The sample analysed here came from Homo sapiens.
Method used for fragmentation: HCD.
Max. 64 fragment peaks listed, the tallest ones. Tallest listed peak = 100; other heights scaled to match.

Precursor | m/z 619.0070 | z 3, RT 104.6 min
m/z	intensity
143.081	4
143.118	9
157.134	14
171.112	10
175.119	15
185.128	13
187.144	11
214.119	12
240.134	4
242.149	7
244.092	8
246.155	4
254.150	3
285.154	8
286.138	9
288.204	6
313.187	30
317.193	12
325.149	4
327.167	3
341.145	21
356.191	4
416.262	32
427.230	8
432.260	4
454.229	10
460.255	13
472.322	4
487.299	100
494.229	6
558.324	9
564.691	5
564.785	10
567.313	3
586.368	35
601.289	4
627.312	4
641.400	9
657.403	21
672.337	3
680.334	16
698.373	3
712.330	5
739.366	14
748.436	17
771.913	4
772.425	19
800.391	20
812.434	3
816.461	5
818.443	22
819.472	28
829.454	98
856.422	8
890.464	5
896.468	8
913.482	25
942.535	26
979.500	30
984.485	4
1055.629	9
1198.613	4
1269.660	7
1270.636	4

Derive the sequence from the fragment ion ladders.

The precursor has m/z 619.0070 and charge 3+, which gives a neutral mass of 1853.999 Da.

y series, read from the C-terminus, beginning at water plus a proton (19.018):
y1 175.119: +156.101 = R
y2 246.155: +71.036 = A
y3 317.193: +71.038 = A
y4 416.262: +99.069 = V
y5 487.299: +71.037 = A
y6 586.368: +99.069 = V
y7 657.403: +71.035 = A
y8 772.425: +115.022 = D
y9 829.454: +57.029 = G
y10 942.535: +113.081 = L/I
y11 1055.629: +113.094 = L/I
From the end of the y ladder to the whole peptide (MH+): 799.38 = unidentified residues

The b series is read from the N-terminus and starts from a proton (1.007):
b2 185.128: +184.121 = a gap, perhaps A + L/I
b3 313.187: +128.059 = Q
b4 460.255: +147.068 = F
b6 672.337: +212.082 = a gap, perhaps D + P
b7 800.391: +128.054 = Q
b8 913.482: +113.091 = L/I
b(n) 1198.613: +285.131 = a gap, perhaps E + R, or V + W
b(n) 1269.660: +71.047 = A

From these steps alone: [184.121]QF[212.082]QLLGDAVAVAAR. I and L are not distinguished.

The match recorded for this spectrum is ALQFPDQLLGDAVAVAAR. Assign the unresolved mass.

184.121 Da is AL, whose residues add up to 184.121.
212.082 Da is PD, whose residues add up to 212.080.
Whole peptide: calculated 1854.000 Da, measured 1853.999.

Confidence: almost certain, 99%
Matched peaks: y5+ (487.299), y9+ (829.454), y6+ (586.368), y4+ (416.262), b3+ (313.187), y10+ (942.535), b8+ (913.482), y7+ (657.403), internal PDQ (341.145), b7+ (800.391), y8+ (772.425), y1+ (175.119), a2+ (157.134), b2+ (185.128), b4+ (460.255), y3+ (317.193), internal PDQL (454.229), internal LG (171.112), internal LG-CO (143.118), internal LGD (286.138), y11+ (1055.629), internal DQ (244.092), b12+ (1269.660), internal LQ (242.149), y15++ (771.913), b11+ (1198.613), internal AA (143.081), y2+ (246.155), a4+ (432.260), y14++ (698.373), y9-NH3+ (812.434), b6+ (672.337), internal PDQLL (567.313)